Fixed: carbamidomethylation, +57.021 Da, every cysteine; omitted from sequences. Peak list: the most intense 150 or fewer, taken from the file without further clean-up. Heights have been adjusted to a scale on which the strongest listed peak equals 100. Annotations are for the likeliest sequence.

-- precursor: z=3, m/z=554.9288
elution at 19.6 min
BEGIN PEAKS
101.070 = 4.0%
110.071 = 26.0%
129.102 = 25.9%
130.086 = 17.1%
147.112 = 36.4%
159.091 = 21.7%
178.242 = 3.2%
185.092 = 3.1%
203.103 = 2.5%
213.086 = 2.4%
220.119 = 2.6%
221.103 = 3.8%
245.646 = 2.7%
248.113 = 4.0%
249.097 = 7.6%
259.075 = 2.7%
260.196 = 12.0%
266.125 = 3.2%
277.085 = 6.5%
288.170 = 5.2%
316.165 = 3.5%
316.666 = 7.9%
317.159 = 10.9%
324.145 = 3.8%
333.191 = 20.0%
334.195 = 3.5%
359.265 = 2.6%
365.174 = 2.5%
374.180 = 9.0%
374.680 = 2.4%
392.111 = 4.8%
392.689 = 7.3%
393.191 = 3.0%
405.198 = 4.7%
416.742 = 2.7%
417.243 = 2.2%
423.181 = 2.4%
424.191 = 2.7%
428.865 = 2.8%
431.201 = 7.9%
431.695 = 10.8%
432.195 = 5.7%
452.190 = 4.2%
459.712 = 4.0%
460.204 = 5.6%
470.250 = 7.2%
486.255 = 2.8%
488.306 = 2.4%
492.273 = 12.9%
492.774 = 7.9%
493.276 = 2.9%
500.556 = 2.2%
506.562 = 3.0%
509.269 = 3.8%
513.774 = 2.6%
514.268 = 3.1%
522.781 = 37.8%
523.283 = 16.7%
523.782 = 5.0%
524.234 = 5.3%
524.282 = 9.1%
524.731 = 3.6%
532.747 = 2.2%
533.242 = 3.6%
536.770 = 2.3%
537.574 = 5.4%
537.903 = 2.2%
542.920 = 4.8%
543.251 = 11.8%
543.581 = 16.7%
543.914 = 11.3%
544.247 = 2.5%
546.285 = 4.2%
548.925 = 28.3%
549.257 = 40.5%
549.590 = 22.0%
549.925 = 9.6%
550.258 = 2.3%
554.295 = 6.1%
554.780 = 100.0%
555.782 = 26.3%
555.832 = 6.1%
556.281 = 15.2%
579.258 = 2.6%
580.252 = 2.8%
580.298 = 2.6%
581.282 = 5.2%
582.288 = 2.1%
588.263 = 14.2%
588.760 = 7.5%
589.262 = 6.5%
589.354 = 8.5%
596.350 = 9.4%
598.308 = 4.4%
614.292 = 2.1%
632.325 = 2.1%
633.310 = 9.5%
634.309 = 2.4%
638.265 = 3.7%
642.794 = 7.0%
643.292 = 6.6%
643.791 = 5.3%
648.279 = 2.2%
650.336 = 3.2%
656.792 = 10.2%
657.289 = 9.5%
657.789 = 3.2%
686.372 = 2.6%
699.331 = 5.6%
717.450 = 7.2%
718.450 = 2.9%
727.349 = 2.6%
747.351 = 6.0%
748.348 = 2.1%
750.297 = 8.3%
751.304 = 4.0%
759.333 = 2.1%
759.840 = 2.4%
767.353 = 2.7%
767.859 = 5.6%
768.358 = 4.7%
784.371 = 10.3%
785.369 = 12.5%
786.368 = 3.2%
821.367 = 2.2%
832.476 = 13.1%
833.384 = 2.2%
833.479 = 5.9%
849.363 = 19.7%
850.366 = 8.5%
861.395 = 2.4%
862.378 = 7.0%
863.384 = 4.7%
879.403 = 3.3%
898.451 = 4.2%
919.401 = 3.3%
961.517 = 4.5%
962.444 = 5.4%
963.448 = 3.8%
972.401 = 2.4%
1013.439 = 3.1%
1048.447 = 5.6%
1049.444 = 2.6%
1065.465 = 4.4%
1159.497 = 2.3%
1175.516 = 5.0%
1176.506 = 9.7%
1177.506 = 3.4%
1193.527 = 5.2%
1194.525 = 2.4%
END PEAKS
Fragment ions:
549.257: parent-NH3+++
147.112: y1+
548.925: parent-H2O+++
110.071: imm(H)
129.102: y1-H2O+
549.590: parent-NH3+++ iso1
159.091: imm(W)
333.191: y2+
130.086: y1-NH3+
588.263: b10-H2O++
317.159: b5-NH3++
431.695: b7-NH3++
784.371: y6+
656.792: b11-H2O++
1176.506: b10-NH3+
549.925: parent-NH3+++ iso2
657.289: b11-H2O++ iso1
633.310: b5-NH3+
374.180: b6-NH3++
316.666: b5-H2O++
431.201: b7-H2O++
249.097: b2-NH3+
588.760: b10-H2O++ iso1
392.689: y6++
470.250: y3+
862.378: b7-NH3+
589.262: b10-H2O++ iso2
747.351: b6-NH3+
432.195: b7-NH3++ iso1
1048.447: b9-NH3+
460.204: b8-NH3++
699.331: y11++
767.859: y12++
524.234: b9-H2O++
581.282: y4-NH3+
1193.527: b10+
1175.516: b10-H2O+
768.358: y12++ iso1
863.384: b7-NH3+ iso1
405.198: b3-NH3+
1065.465: b9+
598.308: y4+
452.190: internal-GEQH
459.712: b8-H2O++
101.070: a1+
248.113: b2-H2O+
324.145: internal-HW
533.242: b9++
334.195: y2+ iso1
316.165: y2-NH3+
1177.506: b10-NH3+ iso1
879.403: b7+
919.401: b8-NH3+
650.336: b5+
657.789: b11-H2O++ iso2
266.125: b2+
1013.439: y8+
393.191: y6++ iso1
767.353: y6-NH3+
1049.444: b9-NH3+ iso1
580.298: y4-H2O+
727.349: y5+
203.103: b3-NH3++
374.680: b6-NH3++ iso1
861.395: b7-H2O+
1194.525: b10+ iso1
634.309: b5-NH3+ iso1
550.258: parent-NH3+++ iso3
582.288: y4-NH3+ iso1
632.325: b5-H2O+
748.348: b6-NH3+ iso1
Call: QHRIDNDGEQHWK, almost certain
Modified residues: none
Formula: C70H103N25O23
Precursor mass error: -0.8 ppm
Explained intensity: 50%
Cleavages seen: 9 of 12
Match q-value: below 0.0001
Measured neutral mass: 1661.765 Da
Residues the ladder does not order: R3-D5, N6-D7
Probably mixed in: M[+15.9949]EDKTEVIK (2+), giving y2+ 260.196, b2+ 277.085, y3+ 359.265, b3+ 392.111, y4+ 488.306, y5+ 589.354, y6+ 717.450, b6+ 750.297, y7+ 832.476, b7+ 849.363, y8+ 961.517, b8+ 962.444

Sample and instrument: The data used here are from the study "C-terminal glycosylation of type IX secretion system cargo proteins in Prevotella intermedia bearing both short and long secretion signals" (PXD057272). The origin of the sample is Prevotella intermedia ATCC 25611 = DSM 20706. The proteins had been digested by trypsin. Instrument of acquisition: Orbitrap Fusion Lumos.